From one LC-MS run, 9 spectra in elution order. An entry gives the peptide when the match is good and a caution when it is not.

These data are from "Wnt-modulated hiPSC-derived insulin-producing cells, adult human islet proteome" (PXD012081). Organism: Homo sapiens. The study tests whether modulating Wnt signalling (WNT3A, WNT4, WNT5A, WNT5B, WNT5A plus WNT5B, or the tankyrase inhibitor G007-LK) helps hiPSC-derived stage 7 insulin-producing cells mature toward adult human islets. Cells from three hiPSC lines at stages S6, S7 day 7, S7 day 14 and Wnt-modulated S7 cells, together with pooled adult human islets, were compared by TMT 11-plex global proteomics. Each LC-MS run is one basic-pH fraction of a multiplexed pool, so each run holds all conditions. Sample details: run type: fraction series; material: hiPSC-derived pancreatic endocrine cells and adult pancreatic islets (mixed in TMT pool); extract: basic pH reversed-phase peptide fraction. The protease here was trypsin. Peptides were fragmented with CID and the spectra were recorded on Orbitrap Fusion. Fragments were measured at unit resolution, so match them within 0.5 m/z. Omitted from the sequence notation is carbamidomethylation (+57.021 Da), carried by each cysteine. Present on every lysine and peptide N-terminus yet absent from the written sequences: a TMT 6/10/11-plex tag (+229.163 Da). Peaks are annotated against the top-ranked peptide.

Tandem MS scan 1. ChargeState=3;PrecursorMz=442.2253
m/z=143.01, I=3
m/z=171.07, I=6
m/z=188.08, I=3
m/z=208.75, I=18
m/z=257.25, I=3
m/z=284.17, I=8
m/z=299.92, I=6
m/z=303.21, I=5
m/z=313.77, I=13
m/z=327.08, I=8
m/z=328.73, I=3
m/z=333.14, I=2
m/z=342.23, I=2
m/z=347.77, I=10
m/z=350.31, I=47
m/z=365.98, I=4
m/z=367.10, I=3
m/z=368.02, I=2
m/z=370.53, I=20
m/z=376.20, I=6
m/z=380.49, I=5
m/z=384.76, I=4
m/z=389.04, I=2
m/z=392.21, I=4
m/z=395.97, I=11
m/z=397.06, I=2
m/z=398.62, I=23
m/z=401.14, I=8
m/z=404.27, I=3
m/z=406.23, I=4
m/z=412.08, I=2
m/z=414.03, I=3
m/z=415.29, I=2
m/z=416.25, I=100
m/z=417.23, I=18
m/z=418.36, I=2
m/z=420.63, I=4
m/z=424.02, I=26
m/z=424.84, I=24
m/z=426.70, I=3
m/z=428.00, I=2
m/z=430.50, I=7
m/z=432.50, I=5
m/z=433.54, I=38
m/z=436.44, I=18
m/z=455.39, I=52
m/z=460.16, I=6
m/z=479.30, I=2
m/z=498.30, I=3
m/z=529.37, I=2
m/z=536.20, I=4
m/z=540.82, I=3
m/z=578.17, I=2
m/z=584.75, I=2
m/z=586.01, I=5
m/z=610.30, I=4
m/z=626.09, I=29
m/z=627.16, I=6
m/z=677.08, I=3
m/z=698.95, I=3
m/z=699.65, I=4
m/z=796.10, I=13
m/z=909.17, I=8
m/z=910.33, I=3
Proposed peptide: unidentified
Measured neutral mass: 1323.654 Da

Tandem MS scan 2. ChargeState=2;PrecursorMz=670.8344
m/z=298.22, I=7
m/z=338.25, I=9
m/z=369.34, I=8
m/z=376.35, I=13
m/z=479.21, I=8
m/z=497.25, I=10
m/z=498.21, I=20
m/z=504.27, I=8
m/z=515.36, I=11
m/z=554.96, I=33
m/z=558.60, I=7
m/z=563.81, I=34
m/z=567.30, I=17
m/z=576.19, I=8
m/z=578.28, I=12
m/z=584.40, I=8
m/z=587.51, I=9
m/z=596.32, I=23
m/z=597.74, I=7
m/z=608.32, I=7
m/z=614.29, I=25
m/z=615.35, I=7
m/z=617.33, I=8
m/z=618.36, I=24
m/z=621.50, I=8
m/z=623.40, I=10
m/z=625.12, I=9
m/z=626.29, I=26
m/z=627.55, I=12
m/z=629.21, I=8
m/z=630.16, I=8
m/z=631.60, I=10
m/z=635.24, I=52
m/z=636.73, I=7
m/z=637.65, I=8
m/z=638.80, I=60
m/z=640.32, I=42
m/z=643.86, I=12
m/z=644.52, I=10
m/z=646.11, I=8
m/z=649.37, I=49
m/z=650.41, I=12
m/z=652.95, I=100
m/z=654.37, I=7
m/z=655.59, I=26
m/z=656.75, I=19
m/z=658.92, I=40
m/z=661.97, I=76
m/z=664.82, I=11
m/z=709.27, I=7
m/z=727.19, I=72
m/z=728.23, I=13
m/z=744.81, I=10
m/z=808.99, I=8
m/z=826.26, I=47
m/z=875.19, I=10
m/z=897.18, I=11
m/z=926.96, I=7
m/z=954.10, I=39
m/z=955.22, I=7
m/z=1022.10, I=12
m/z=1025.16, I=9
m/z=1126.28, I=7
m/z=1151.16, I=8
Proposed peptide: unidentified
Measured neutral mass: 1339.654 Da

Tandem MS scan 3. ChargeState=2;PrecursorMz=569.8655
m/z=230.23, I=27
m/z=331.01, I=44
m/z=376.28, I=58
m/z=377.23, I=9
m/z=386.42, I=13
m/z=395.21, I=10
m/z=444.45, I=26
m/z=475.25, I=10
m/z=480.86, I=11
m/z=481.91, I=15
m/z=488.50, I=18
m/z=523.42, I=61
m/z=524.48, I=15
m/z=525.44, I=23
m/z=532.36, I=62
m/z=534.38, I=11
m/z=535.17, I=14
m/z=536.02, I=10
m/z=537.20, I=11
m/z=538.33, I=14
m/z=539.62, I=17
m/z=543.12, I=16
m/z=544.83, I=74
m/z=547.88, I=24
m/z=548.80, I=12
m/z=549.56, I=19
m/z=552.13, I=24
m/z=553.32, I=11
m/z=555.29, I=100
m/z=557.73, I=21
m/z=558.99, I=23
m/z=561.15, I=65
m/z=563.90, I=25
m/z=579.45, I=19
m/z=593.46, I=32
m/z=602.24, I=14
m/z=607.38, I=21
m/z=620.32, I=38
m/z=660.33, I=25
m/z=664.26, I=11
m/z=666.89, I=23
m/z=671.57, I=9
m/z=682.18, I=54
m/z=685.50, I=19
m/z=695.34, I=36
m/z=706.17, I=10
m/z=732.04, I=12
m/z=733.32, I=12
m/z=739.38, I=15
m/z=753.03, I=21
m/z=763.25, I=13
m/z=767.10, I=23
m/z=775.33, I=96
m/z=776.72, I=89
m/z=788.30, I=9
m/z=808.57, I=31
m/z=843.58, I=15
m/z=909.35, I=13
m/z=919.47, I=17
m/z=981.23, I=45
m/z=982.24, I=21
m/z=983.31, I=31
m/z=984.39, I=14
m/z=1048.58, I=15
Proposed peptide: no confident match
Measured neutral mass: 1137.716 Da

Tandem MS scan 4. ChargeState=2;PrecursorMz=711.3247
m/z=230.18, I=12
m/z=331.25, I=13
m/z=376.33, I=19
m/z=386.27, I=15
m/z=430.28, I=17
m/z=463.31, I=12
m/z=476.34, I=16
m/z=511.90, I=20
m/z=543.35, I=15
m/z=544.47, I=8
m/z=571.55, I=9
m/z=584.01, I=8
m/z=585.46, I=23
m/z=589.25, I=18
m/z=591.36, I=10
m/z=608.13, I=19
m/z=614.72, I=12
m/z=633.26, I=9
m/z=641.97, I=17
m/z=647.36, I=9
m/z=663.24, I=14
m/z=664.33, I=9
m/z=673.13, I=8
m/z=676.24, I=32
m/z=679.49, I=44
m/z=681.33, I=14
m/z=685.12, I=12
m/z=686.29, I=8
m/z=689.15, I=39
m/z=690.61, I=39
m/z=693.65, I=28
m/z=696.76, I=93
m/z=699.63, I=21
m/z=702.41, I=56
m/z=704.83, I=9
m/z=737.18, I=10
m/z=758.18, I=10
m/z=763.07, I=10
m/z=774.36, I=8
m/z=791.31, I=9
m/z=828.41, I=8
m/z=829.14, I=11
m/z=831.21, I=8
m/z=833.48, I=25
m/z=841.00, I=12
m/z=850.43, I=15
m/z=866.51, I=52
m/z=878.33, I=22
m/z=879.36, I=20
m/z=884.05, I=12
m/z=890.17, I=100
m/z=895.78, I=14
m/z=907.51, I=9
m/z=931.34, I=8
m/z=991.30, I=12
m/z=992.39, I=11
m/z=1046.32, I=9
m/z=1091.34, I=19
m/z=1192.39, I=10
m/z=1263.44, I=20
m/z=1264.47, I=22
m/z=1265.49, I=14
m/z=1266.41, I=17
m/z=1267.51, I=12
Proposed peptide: unknown
Measured neutral mass: 1420.635 Da

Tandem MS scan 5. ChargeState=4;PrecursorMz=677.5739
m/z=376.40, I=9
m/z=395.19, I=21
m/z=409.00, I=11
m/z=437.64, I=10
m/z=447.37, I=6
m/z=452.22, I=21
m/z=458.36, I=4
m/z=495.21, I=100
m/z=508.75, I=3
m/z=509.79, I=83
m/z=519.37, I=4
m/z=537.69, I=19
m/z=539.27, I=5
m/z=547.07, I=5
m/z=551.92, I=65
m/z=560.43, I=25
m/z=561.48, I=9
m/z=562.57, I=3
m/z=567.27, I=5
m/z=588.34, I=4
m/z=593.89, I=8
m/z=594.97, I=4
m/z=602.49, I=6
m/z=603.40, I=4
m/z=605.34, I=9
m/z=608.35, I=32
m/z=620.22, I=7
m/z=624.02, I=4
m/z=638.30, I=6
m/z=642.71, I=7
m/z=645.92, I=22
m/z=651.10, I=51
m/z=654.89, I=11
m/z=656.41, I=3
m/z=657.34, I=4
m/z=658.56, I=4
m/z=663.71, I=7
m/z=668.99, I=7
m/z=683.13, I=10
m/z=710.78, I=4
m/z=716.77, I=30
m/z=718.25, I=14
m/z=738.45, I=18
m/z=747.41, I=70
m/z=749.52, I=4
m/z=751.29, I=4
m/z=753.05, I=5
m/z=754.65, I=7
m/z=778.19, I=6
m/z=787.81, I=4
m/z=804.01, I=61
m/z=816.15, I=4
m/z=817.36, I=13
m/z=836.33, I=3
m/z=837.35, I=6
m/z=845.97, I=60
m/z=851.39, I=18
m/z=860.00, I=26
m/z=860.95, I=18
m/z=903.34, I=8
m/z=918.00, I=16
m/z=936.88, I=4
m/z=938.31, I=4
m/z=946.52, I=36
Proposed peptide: no peptide assigned
Measured neutral mass: 2706.266 Da

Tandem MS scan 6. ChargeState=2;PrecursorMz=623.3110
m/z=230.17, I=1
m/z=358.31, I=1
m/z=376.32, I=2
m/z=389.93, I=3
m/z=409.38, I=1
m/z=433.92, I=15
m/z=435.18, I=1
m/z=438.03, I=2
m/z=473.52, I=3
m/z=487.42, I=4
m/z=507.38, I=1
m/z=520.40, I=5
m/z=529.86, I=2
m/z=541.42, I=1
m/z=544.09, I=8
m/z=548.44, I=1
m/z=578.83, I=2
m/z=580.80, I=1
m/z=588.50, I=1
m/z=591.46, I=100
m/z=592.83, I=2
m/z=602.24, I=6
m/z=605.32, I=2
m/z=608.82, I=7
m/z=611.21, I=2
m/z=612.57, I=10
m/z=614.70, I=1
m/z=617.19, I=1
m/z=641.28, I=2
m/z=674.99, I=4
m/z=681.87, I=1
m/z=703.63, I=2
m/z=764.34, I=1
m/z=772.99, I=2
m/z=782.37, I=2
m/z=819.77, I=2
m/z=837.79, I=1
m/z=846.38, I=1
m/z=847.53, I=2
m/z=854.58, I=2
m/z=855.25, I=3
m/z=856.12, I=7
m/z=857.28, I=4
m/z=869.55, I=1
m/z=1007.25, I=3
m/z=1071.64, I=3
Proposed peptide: unassigned
Measured neutral mass: 1244.607 Da

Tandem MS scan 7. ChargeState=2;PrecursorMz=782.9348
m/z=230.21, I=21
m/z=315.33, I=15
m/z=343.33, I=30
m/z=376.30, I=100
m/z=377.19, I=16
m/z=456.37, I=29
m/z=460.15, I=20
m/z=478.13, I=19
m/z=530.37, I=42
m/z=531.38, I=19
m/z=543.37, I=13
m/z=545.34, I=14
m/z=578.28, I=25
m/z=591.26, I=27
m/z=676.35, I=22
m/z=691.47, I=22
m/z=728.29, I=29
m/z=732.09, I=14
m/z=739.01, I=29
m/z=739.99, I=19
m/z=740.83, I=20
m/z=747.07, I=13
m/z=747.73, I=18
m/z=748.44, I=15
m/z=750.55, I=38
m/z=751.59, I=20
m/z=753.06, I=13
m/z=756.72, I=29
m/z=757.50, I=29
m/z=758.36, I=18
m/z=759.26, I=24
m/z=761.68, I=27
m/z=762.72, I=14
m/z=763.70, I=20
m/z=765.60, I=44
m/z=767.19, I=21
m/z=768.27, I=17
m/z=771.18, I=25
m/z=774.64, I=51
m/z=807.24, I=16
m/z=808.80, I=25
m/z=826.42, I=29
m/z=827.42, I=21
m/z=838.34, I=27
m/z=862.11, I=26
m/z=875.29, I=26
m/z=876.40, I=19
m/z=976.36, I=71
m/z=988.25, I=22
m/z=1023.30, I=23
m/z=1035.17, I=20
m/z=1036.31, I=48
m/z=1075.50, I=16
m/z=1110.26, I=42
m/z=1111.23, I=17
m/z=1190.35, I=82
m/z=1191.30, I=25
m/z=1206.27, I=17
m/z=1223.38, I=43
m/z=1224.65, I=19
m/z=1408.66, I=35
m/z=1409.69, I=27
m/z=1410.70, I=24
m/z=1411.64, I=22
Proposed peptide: unknown
Measured neutral mass: 1563.855 Da

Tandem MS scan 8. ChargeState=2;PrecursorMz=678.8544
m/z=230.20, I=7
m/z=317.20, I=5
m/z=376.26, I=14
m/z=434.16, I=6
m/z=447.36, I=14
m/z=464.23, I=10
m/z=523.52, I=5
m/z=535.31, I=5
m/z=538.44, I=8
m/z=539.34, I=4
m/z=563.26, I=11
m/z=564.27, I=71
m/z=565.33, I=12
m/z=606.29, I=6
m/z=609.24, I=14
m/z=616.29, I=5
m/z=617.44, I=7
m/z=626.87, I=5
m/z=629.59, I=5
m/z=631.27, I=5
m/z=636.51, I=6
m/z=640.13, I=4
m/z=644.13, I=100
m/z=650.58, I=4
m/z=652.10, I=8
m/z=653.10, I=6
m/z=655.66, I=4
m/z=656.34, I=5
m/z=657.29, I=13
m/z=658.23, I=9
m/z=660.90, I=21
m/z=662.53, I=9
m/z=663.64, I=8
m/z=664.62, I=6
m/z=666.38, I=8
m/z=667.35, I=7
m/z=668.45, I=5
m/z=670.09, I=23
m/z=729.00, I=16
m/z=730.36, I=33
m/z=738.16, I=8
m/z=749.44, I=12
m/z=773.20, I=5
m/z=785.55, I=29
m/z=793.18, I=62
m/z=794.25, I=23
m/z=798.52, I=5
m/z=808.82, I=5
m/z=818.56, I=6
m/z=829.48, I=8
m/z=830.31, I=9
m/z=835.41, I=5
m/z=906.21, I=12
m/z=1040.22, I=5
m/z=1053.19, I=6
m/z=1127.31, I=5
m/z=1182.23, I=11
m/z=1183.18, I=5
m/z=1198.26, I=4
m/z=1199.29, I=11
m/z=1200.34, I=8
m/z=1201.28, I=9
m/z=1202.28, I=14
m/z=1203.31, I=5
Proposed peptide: unidentified
Measured neutral mass: 1355.694 Da

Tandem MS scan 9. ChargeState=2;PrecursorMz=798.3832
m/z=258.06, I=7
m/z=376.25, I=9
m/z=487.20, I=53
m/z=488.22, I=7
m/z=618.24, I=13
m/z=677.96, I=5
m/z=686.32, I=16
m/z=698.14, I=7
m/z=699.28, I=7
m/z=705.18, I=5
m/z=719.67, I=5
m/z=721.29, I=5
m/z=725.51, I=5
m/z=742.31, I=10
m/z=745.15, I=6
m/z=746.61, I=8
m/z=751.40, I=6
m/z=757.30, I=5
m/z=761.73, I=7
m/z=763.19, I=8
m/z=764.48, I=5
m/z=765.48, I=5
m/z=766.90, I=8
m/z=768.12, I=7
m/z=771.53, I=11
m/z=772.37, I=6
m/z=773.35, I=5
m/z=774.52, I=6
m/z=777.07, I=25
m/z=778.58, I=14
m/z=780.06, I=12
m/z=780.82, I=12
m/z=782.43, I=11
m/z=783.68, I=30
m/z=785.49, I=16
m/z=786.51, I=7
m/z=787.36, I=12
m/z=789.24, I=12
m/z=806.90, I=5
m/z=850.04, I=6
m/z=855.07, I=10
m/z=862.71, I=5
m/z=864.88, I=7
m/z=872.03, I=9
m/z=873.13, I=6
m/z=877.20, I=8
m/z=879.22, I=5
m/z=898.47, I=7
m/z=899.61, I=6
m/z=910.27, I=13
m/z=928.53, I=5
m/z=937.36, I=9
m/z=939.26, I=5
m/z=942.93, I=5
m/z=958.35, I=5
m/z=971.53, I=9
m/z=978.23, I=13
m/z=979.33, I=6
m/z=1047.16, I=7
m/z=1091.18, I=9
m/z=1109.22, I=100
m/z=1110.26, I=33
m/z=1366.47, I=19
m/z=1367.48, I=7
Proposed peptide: not identified
Measured neutral mass: 1594.752 Da